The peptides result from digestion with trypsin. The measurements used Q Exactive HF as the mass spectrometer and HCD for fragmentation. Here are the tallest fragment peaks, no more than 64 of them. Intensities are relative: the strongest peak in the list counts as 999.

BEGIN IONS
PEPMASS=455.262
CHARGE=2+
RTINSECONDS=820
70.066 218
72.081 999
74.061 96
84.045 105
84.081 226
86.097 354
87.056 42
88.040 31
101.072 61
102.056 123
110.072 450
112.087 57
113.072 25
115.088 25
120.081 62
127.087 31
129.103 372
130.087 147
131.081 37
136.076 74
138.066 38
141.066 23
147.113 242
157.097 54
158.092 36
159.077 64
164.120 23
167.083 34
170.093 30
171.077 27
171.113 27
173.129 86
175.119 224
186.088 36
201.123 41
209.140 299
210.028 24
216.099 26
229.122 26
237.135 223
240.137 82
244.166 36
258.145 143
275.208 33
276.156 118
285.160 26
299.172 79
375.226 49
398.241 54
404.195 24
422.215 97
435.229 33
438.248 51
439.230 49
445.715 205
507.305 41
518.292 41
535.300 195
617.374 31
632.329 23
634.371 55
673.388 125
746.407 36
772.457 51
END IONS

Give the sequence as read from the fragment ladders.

The precursor sits at m/z 455.262 with charge 2+, so the neutral mass is 908.509 Da.

Reading from the C-terminal end, the y series starts at water plus a proton (19.018):
y1 147.113: +128.095 = K
y2 276.156: +129.043 = E
y3 375.226: +99.070 = V
y(n) 673.388: +298.162 = residues left unassigned
y(n) 772.457: +99.069 = V
Last y -> MH+ (whole peptide): 137.06 = H

b-ion series, N-terminus onward, starting at 1.007 (a proton):
b2 237.135: +236.128 = possibly H + V (order not shown)
b4 422.215: +185.080 = possibly A + N, or G + Q (order not shown)
b5 535.300: +113.085 = L/I
b6 634.371: +99.071 = V
Interval from the last b ion to the full peptide (MH+ less H2O): 257.14 = possibly A + W, or E + K, or R + T (order not shown)

Together the steps give HV[gap 185.080]LVEK, with each open stretch written as its mass. Read L as L or I.

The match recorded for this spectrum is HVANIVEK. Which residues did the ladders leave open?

Gap 185.080 -> AN (185.080)
Its calculated mass is 908.508 Da, and the precursor gives 908.509.

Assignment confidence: 99%
Explained peaks:
y1	147.113
y2	276.156
y3	375.226
y6	673.388
y7	772.457
b2	237.135
b4	422.215
b5	535.300
b6	634.371
y1-H2O	129.103
y1-NH3	130.087
y2-H2O	258.145
a2	209.140
a5	507.305
AN-CO internal	158.092
VA internal	171.113
AN internal	186.088
ANI internal	299.172
VANI internal	398.241
imm. V	72.081
imm. E-H2O	84.045
imm. K-NH3	84.081
imm. L/I	86.097
imm. N	87.056
imm. E	102.056
imm. H	110.072